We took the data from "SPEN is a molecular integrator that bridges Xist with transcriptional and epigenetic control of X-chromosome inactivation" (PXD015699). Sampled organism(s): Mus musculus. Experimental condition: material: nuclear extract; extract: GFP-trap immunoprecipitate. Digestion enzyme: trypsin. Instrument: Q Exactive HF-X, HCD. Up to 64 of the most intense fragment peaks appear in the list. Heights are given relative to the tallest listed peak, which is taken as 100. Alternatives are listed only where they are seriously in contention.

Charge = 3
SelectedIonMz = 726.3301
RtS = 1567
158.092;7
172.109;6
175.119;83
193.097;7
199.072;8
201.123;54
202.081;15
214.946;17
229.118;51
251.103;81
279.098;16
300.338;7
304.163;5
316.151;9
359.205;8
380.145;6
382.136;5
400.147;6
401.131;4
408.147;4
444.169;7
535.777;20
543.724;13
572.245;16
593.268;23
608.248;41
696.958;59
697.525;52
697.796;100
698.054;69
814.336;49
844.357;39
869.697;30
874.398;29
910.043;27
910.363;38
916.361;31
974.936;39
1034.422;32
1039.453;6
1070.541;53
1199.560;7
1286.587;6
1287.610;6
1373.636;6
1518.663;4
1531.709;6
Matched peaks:
1070.541 → y10
535.777 → y10++
1373.636 → y13 +SSE
1531.709 → y15 +GT
874.398 → y17++ +SE
974.936 → y19++ +SN
1039.453 → y20++ +E
229.118 → b2 +VE
316.151 → b3 +S
201.123 → a2
Proposed sequence: VESNSEGTSSEPCADRPNAVK [fairly confident, 90%]
Formula: C86H141N27O37S | Precursor error: -0.8 ppm | Share of listed intensity explained: 23% | Backbone bonds with an ion: 7 of 20 | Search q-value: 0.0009 | Precursor neutral mass: 2175.968 Da | Residues whose order the peaks leave open: S5-E6, G7-T8, S9-E11, P12-K21